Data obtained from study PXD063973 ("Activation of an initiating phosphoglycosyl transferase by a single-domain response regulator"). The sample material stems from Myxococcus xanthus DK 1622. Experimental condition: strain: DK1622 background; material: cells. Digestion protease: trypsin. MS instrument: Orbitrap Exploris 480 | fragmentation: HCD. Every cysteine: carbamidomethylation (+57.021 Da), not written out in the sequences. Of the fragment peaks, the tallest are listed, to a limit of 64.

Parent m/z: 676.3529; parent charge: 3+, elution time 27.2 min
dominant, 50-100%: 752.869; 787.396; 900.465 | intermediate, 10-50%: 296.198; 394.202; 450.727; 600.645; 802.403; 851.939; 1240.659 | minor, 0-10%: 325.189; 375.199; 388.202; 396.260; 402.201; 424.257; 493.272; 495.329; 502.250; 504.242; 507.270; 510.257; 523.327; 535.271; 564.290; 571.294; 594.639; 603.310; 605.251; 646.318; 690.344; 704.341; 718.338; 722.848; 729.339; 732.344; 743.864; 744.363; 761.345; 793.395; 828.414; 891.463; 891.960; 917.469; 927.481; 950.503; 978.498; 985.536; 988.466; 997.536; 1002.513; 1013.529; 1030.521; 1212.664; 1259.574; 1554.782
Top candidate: AGVPVVPGTTEPIPSVEEAR with a sodium ion in place of a proton (+21.982 Da) (unlocalised) - 0.90
Protein: Propionyl-CoA carboxylase, alpha subunit (pccA, Q1DDA2)
Protein positions: 128-147
Organism: Myxococcus xanthus
Observed mass: 2026.037 Da
Peak identities:
* 375.199 = y3
* 504.242 = y4
* 603.310 = y5
* 690.344 = y6
* 787.396 = y7
* 394.202 = y7 2+
* 997.536 = y9
* 704.341 = y13 2+
* 752.869 = y14 2+
* 802.403 = y15 2+
* 851.939 = y16 2+
* 600.645 = y17 3+
* 325.189 = b4
* 424.257 = b5
* 523.327 = b6
* 1030.521 = b11
* 1240.659 = b13
* 743.864 = y14-H2O 2+
* 793.395 = y15-H2O 2+
* 891.463 = y17-H2O 2+
* 396.260 = a5
* 495.329 = a6
* 1212.664 = a13
* 296.198 = int. VPV
* 744.363 = y14-H2O 2+ iso1
* 891.960 = y17-H2O 2+ iso1